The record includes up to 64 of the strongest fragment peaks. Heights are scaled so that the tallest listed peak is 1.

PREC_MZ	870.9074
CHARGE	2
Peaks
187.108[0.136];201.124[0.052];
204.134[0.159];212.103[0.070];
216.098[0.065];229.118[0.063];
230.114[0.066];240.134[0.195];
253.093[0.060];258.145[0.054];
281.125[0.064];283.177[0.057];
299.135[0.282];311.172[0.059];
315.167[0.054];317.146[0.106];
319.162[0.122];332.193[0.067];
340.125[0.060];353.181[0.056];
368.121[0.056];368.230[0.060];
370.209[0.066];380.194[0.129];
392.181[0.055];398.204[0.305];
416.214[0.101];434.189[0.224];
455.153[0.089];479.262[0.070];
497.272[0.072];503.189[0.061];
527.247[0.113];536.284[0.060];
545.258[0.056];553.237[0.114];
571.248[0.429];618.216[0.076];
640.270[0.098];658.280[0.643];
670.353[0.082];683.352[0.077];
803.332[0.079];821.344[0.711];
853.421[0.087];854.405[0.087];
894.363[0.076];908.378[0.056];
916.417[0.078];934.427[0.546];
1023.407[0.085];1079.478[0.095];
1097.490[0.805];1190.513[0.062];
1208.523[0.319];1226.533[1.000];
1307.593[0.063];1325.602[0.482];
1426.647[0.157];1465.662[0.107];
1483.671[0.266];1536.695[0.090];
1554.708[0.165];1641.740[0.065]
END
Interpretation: VSAGTVEYLYSHDDGK
Confidence: 0.99
Other candidates: none in contention
PTMs: none | Bond coverage: 14 of 15 | Species: Saccharomyces cerevisiae | Termini: one end was not made by the enzyme | Residues the ladder does not order: G15-K16
Assigned peaks:
- b2+, 187.108
- int. TV, 201.124
- y2+, 204.134
- int. AGT-H2O, 212.103
- int. SAG, 216.098
- int. VE, 229.118
- int. AGT, 230.114
- b3-H2O+, 240.134
- int. HD, 253.093
- b3+, 258.145
- b4+, 315.167
- int. SAGT, 317.146
- y3+, 319.162
- int. SHD, 340.125
- int. HDD, 368.121
- int. VEY, 392.181
- b5-H2O+, 398.204
- b5+, 416.214
- y4+, 434.189
- int. SHDD, 455.153
- b6-H2O+, 497.272
- int. YSHD, 503.189
- int. YLYS, 527.247
- y5-H2O+, 553.237
- y5+, 571.248
- y6-H2O+, 640.270
- y6+, 658.280
- y7-H2O+, 803.332
- y7+, 821.344
- y8-H2O+, 916.417
- y8+, 934.427
- y9-H2O+, 1079.478
- y9+, 1097.490
- y10-H2O+, 1208.523
- y10+, 1226.533
- y11-H2O+, 1307.593
- y11+, 1325.602
- y12+, 1426.647
- y13-H2O+, 1465.662
- y13+, 1483.671
- y14-H2O+, 1536.695
- y14+, 1554.708
- y15+, 1641.740

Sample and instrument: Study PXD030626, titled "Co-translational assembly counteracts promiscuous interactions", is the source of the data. Sample source (organism): Saccharomyces cerevisiae. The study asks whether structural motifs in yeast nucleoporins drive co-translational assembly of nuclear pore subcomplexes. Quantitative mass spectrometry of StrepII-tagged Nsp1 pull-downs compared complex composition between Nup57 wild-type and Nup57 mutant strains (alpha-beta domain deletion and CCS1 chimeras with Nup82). Experimental condition: material: affinity pull-down eluate. The proteins had been digested by trypsin. Instrument used: Orbitrap Fusion Lumos. Note that fragments of known charge are reported as if singly charged.